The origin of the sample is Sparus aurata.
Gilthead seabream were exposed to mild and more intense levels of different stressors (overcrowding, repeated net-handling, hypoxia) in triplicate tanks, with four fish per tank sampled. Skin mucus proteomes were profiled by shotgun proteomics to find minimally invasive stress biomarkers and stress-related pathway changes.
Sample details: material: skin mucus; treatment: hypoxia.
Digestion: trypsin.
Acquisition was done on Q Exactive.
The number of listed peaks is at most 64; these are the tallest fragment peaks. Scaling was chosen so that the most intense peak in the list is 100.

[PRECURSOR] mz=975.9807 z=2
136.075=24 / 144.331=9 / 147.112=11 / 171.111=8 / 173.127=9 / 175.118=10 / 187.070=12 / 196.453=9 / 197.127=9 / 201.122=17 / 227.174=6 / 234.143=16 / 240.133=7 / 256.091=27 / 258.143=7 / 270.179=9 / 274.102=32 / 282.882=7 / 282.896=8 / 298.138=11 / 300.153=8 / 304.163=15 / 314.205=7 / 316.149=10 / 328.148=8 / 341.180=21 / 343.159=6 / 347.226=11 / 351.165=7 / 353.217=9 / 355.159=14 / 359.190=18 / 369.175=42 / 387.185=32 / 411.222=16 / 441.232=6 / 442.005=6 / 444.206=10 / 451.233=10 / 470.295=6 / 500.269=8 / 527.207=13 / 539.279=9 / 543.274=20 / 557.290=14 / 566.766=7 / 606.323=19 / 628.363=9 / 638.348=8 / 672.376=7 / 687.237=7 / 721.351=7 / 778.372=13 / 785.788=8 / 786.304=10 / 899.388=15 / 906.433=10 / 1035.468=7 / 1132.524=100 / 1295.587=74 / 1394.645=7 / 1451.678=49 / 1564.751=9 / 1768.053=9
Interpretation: ADSLIGVYPEQGDC(+57.02)VISK
How sure: 99%
Chemical formula: C84H135N21O30S
Error: +3.3 ppm
Intensity explained: 71%
Order taken from the database: A1-D2, C14-V15
Fragment annotation:
136.075=24 imm. Y / 144.331=9 unassigned / 147.112=11 y1 / 171.111=8 internal IG / 173.127=9 internal SL-CO / 175.118=10 unassigned / 187.070=12 b2 / 196.453=9 unassigned / 197.127=9 unassigned / 201.122=17 internal SL / 227.174=6 internal LI / 234.143=16 y2 / 240.133=7 unassigned / 256.091=27 b3-H2O / 258.143=7 unassigned / 270.179=9 internal IGV / 274.102=32 b3 / 282.882=7 unassigned / 282.896=8 unassigned / 298.138=11 internal DSL-H2O / 300.153=8 unassigned / 304.163=15 unassigned / 314.205=7 internal SLI / 316.149=10 internal DSL / 328.148=8 unassigned / 341.180=21 unassigned / 343.159=6 unassigned / 347.226=11 y3 / 351.165=7 unassigned / 353.217=9 unassigned / 355.159=14 internal PEQ / 359.190=18 a4 / 369.175=42 b4-H2O / 387.185=32 b4 / 411.222=16 unassigned / 441.232=6 unassigned / 442.005=6 unassigned / 444.206=10 unassigned / 451.233=10 unassigned / 470.295=6 unassigned / 500.269=8 b5 / 527.207=13 internal PEQGD / 539.279=9 b6-H2O / 543.274=20 unassigned / 557.290=14 b6 / 566.766=7 y10 2+ / 606.323=19 y5 / 628.363=9 unassigned / 638.348=8 b7-H2O / 672.376=7 unassigned / 687.237=7 internal PEQGDC(+57.02) / 721.351=7 y6 / 778.372=13 y7 / 785.788=8 unassigned / 786.304=10 unassigned / 899.388=15 unassigned / 906.433=10 y8 / 1035.468=7 y9 / 1132.524=100 y10 / 1295.587=74 y11 / 1394.645=7 y12 / 1451.678=49 y13 / 1564.751=9 y14 / 1768.053=9 unassigned